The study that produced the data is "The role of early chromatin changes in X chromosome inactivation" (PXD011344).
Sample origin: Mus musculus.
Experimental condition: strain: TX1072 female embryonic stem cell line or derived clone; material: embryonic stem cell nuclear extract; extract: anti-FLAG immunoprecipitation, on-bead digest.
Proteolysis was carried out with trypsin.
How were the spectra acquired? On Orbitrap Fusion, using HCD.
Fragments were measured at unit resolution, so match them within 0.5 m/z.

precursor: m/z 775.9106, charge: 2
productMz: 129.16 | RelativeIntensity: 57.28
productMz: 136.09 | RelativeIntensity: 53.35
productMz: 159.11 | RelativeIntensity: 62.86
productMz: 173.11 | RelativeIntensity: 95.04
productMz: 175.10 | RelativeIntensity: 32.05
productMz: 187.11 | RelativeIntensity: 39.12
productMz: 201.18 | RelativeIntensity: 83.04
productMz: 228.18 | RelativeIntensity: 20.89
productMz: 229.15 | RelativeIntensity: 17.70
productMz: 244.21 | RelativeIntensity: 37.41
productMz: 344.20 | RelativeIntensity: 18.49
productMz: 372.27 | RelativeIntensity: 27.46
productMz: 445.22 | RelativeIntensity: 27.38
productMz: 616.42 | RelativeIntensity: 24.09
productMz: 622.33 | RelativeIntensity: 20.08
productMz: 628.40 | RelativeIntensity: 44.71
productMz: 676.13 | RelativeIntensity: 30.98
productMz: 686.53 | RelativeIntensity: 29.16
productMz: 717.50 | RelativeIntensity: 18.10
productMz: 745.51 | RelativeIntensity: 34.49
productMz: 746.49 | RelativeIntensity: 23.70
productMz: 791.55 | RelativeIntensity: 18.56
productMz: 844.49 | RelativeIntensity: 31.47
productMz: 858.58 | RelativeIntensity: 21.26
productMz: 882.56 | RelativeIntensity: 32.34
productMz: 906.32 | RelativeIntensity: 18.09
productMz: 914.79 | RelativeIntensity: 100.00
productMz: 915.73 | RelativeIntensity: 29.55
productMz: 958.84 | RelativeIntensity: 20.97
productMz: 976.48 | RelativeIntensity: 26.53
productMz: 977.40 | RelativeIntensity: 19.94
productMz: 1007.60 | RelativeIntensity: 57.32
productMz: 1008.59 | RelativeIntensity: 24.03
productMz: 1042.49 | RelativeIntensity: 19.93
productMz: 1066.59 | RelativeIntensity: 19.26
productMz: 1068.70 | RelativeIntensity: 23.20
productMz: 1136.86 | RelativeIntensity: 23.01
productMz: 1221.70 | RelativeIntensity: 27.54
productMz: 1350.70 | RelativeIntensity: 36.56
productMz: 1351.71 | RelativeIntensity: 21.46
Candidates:
1) TVEDVYVEMLKPK	high
Chemical formula: C70H115N15O22S; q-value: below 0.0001; From protein: Disks large homolog 5 (Dlg5, E9Q9R9); Position in protein: 1562-1574; Observed mass: 1549.807 Da
Labelled peaks: 129.16: y1-H2O+, 136.09: immonium Y, 173.11: a2+, 201.18: b2+, 244.21: y2+, 372.27: y3+, 445.22: b4+, 616.42: y5+, 676.13: y11++, 745.51: y6+, 844.49: y7+, 1007.60: y8+, 1008.59: y8+ M+1, 1066.59: b9+, 1221.70: y10+, 1350.70: y11+, 1351.71: y11+ M+1